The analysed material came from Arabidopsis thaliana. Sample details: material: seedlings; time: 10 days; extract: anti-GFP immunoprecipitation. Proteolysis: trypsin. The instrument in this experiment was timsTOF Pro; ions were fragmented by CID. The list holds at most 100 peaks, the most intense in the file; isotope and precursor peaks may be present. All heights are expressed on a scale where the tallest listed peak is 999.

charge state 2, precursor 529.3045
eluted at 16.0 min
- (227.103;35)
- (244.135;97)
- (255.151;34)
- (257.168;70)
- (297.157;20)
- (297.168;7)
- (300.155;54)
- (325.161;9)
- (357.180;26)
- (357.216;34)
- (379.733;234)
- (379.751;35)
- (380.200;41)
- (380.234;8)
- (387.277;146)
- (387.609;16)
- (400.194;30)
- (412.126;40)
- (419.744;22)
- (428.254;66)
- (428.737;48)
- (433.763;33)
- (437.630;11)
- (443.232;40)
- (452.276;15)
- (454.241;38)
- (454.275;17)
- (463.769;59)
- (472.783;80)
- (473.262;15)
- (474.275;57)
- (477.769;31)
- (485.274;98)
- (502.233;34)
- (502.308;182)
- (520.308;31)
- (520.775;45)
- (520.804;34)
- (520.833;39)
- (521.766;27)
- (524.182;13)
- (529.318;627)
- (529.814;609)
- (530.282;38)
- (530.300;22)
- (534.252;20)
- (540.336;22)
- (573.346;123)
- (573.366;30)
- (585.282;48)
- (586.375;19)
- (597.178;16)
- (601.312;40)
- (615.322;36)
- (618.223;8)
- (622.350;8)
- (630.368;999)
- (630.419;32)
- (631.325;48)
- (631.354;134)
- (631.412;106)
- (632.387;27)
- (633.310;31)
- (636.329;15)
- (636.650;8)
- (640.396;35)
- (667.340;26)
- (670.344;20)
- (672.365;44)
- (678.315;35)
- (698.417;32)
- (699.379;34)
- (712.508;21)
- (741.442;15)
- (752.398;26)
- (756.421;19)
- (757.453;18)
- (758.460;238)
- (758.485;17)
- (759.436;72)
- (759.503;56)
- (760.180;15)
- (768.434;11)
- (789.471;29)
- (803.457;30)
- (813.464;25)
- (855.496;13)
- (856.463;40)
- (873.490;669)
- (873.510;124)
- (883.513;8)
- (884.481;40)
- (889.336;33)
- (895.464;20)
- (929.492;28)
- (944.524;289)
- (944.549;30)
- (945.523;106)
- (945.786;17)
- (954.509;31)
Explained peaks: y(3)+ 387.277; y(4)+ 502.308; y(5)+ 573.346; y(6)+ 630.368; y(7)+ 758.460; y(7)++ 379.733; y(8)+ 873.490; y(9)+ 944.524; b(3)+ 300.155; b(4)+ 428.254; b(5)+ 485.274; b(9)+ 883.513; y(2)-NH3+ 257.168; y(7)-NH3+ 741.442; y(8)-NH3+ 856.463; y(8)-NH3++ 428.737; y(9)-H2O++ 463.769; precursor-H2O++ 520.308; precursor-NH3++ 520.804; int. GADI 357.180; y(7)++ M+1 380.234; y(9)+ M+1 945.523
Proposed peptide: IADKGADIVR
Assignment confidence: 0.99
PTMs: none; Formula: C45H80N14O15; Calculated mass: 1056.5928 Da; Mass error: +1.6 ppm; Intensity explained: 48%